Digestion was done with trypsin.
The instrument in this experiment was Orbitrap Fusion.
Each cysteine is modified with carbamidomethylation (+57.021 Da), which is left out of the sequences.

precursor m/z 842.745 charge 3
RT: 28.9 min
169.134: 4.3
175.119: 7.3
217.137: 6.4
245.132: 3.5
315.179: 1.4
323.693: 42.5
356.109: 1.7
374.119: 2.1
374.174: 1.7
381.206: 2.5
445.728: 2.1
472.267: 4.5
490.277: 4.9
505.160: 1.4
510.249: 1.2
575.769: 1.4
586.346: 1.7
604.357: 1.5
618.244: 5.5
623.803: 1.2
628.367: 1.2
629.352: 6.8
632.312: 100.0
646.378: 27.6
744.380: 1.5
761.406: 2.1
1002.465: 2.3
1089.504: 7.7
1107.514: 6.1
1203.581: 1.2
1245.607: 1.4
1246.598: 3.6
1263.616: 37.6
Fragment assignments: 175.119 y1 +R, 744.380 y12-NH3(2+), 1263.616 precursor(2+)
Rank 1: ACRGYWPMYIGGYLEHRQIR - 30%